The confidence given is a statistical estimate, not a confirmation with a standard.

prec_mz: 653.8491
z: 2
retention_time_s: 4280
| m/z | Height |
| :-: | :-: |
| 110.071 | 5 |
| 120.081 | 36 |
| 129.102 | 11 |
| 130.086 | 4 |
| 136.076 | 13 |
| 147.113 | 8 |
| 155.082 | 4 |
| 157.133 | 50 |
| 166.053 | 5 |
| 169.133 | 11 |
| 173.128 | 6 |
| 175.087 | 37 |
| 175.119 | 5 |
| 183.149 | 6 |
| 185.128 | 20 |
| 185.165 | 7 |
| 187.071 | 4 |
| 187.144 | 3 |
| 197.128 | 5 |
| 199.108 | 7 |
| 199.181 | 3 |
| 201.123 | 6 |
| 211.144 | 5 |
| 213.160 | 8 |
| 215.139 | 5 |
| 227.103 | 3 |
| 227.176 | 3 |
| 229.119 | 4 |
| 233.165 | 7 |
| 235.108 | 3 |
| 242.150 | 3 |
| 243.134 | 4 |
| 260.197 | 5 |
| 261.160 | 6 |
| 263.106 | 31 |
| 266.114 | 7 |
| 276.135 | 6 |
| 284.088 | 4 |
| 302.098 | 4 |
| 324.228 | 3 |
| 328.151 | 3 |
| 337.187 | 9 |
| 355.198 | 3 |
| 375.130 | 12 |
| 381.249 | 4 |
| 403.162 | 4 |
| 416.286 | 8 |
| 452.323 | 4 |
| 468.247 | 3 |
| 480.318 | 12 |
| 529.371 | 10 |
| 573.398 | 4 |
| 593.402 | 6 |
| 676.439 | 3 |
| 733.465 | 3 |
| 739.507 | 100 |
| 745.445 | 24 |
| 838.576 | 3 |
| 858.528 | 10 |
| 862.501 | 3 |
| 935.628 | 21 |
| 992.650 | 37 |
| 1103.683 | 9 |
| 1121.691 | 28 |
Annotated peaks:
147.113  y1 +K
260.197  y2 +L
573.398  y5 +LSL
745.445  y7 +GD
858.528  y8 +I
187.071  b2 +EG
302.098  b3 +D
129.102  y1-H2O
130.086  y1-NH3
284.088  b3-H2O
120.081  immonium F
Ranked matches:
- EGDFIGDLSLLK: 85%
Mods: none
Formula: C59H95N13O20
Monoisotopic mass: 1305.6816 Da
Precursor mass error: +1.5 ppm
Bond coverage: 7 of 11
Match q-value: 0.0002
Peptide ends: one end was not made by the enzyme
Residues the ladder does not order: E1-G2, G6-D7, L8-L10

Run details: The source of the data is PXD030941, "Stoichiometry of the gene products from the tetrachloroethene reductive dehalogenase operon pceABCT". Sonication lysis, ultracentrifugation into soluble and membrane fractions, RapiGest, reduction/alkylation, Trypsin/LysC digestion, C18 stage tip; nanoLC C18 150 min gradient on Orbitrap Exploris 480, DDA top10 HCD. The digesting enzyme was trypsin. Analysis was carried out on Orbitrap Exploris 480.